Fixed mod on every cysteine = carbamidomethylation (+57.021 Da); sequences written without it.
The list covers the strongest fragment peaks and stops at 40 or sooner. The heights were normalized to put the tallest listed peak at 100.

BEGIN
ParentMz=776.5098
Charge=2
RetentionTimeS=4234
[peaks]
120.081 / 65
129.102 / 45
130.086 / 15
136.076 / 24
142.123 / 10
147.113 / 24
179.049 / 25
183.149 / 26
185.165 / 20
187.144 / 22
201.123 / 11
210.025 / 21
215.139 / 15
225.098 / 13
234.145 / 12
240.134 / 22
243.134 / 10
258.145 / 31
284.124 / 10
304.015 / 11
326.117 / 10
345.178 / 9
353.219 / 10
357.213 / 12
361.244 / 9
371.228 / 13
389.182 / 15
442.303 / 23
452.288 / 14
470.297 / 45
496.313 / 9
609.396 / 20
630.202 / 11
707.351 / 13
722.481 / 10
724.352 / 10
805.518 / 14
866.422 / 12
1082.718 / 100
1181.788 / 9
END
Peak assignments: y1 at 147.113; y3 at 361.244; y10 at 1082.718; y11 at 1181.788; b2 at 258.145; b3 at 371.228; b4 at 470.297; y1-H2O at 129.102; y1-NH3 at 130.086; b2-H2O at 240.134; b3-H2O at 353.219; b4-H2O at 452.288; a4 at 442.303; internal PLATL at 496.313; internal PLATLL at 609.396
Top hit: KELVPLATLLITIK 0.90
Mods: none; Theoretical neutral mass: 1551.0011 Da; Bonds covered: 5 of 13; Protein match: NACHT, LRR and PYD domains-containing protein 13 (NLRP13, Q86W25); Species: Homo sapiens; Stretches of unproven order: K1-E2, P5-I11, T12-I13

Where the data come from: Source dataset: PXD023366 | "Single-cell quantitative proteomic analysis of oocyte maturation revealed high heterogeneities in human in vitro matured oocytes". The sample is from Homo sapiens. The peptides result from digestion with trypsin. Acquired on Q Exactive HF with HCD.